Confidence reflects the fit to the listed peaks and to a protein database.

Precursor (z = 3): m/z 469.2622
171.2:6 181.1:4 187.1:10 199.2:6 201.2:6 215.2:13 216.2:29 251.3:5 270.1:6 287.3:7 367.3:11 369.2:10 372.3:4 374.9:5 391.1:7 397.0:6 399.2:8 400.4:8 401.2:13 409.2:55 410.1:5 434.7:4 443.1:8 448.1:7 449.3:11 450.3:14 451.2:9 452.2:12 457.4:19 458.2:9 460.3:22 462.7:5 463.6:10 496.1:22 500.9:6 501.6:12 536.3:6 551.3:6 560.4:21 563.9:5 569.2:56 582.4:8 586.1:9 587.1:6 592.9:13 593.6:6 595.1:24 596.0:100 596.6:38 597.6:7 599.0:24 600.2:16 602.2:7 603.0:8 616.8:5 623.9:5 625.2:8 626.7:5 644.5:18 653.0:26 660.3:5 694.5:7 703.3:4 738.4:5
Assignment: TNAENEFVTIK(+6.02)K(+6.02) - 0.99
Modified residues: a heavy SILAC label on K11 and a heavy SILAC label on K12
Error: -0.3 ppm
Bonds covered: 5 of 11
Residues the ladder does not order: A3-E4, N5-V8, I10-K12
Peak assignments:
171.2 6 unknown
181.1 4 unknown
187.1 10 unknown
199.2 6 b2-NH3
201.2 6 unknown
215.2 13 unknown
216.2 29 b2
251.3 5 unknown
270.1 6 unknown
287.3 7 unknown
367.3 11 unknown
369.2 10 unknown
372.3 4 unknown
374.9 5 unknown
391.1 7 unknown
397.0 6 unknown
399.2 8 b4-NH3
400.4 8 y3
401.2 13 unknown
409.2 55 unknown
410.1 5 unknown
434.7 4 unknown
443.1 8 unknown
448.1 7 unknown
449.3 11 unknown
450.3 14 unknown
451.2 9 unknown
452.2 12 unknown
457.4 19 unknown
458.2 9 unknown
460.3 22 unknown
462.7 5 unknown
463.6 10 parent-H2O(3+)
496.1 22 y8(2+)
500.9 6 unknown
501.6 12 y4
536.3 6 unknown
551.3 6 unknown
560.4 21 y9(2+) or b10(2+)
563.9 5 unknown
569.2 56 unknown
582.4 8 y5-H2O
586.1 9 unknown
587.1 6 unknown
592.9 13 unknown
593.6 6 unknown
595.1 24 unknown
596.0 100 y10(2+)
596.6 38 unknown
597.6 7 unknown
599.0 24 unknown
600.2 16 unknown
602.2 7 unknown
603.0 8 unknown
616.8 5 unknown
623.9 5 unknown
625.2 8 unknown
626.7 5 unknown
644.5 18 unknown
653.0 26 y11(2+)
660.3 5 unknown
694.5 7 unknown
703.3 4 unknown
738.4 5 unknown

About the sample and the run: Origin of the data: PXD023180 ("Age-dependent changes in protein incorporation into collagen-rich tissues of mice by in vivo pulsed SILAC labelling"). Source species: Mus musculus. Experimental condition: treatment: pulsed SILAC heavy lysine diet. Proteins were digested with trypsin. MS/MS fragmentation: CID. The fragment scans are low resolution (about ±0.5 m/z).